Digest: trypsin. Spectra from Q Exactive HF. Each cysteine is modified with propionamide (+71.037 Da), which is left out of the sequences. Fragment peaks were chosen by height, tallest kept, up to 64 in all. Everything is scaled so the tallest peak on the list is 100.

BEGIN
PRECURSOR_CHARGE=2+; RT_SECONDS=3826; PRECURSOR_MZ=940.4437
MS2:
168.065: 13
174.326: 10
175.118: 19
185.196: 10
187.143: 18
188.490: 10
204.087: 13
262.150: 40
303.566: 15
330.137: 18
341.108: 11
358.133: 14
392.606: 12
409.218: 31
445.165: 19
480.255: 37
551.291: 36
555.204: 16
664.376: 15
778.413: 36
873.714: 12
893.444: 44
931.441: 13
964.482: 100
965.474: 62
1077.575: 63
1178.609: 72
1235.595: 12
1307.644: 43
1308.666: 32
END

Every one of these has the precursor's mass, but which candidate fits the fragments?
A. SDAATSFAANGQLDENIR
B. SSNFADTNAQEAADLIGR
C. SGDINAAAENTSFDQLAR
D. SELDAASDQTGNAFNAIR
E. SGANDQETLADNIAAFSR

E; SGANDQETLADNIAAFSR.

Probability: 99%
Assigned peaks: 964.482 (y9), 1178.609 (y11), 893.444 (y8), 1307.644 (y12), 262.150 (y2), 480.255 (y4), 778.413 (y7), 551.291 (y5), 409.218 (y3), 175.118 (y1), 445.165 (b5), 330.137 (b4), 664.376 (y6), 358.133 (int NDQ), 931.441 (precursor-H2O^2)